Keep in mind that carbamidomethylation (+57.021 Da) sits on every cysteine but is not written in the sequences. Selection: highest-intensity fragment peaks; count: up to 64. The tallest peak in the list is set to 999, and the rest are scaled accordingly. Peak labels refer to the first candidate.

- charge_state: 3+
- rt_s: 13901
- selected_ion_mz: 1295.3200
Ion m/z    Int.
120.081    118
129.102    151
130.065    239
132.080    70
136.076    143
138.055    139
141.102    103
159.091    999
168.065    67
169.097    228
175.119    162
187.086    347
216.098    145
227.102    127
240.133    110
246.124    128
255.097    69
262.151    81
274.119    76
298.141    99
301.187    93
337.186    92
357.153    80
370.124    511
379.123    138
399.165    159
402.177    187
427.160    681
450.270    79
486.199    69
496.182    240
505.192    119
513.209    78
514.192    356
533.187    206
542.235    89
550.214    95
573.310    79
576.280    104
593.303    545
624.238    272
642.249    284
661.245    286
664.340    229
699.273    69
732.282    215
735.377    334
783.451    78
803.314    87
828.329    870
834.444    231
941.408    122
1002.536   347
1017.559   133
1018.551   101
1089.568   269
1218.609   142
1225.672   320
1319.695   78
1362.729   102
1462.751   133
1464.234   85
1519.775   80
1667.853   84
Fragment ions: imm Y at 136.076; internal PA-CO at 141.102; imm W at 159.091; internal PA at 169.097; y1+ at 175.119; internal SQ at 216.098; internal PAA at 240.133; internal WS-CO at 246.124; y2+ at 262.151; internal WS at 274.119; internal PPAA at 337.186; internal WSQ at 402.177; b3-H2O+ at 427.160; internal PPAAI at 450.270; b4-H2O+ at 514.192; internal PGYVR at 573.310; y5-NH3+ at 576.280; y5+ at 593.303; b5-H2O+ at 642.249; y6+ at 664.340; y7+ at 735.377; b6-H2O+ at 828.329; y8+ at 834.444; b7-H2O+ at 941.408; y10+ at 1002.536; y20++ at 1017.559; y11+ at 1089.568; y12+ at 1218.609; y24++ at 1225.672; y29++ at 1462.751
Top hit: EEWSQWLGGSSWPGYVRPLPPAAIESPAVAAPAYSR via the M+1 peak
Match confidence: 0.90
Calculated mass: 3881.9166 Da | Cleavages seen: 12 of 35 | From protein: Heat shock protein beta-1 (HSPB1, P04792) | Residues: 40-75 | Precursor neutral mass: 3882.938 Da (M+1 peak) | Residues the ladder does not order: E1-L7, G8-W12, P13-V16, R17-I24, P27-A28, P32-Y34

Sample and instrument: Taxonomy: Homo sapiens. Conditions of this sample: strain: HUVEC (primary human umbilical vein endothelial cells); material: endothelial cells; extract: cytoplasmic protein fraction; treatment: untreated control; method: Q Exactive, data-dependent acquisition, label-free. Note that fragmentation was by HCD.